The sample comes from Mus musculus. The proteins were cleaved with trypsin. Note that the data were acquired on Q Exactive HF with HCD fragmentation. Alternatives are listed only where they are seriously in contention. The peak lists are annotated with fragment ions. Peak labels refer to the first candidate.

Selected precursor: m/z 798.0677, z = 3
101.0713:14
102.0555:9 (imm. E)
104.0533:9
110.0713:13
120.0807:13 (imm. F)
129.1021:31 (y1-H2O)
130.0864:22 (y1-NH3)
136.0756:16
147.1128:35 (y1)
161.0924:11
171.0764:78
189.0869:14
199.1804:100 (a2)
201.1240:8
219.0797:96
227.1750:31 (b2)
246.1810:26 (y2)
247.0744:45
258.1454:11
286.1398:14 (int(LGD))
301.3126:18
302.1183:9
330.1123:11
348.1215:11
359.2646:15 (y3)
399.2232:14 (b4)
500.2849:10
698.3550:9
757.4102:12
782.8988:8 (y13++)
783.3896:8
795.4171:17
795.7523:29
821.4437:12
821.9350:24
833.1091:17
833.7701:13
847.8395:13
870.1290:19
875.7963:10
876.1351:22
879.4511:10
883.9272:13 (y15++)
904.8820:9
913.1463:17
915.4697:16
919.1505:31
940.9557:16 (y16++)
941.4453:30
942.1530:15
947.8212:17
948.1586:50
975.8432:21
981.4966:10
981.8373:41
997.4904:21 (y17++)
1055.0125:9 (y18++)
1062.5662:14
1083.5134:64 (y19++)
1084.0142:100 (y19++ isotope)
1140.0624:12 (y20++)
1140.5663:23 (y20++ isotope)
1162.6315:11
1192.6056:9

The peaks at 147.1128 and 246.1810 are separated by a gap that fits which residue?
The gap amounts to 99.0682; the matching residue is valine (V) at residue mass 99.0684.

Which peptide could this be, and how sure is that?
ILGDINSDFTRADEDEEIIVK
P(correct): 99%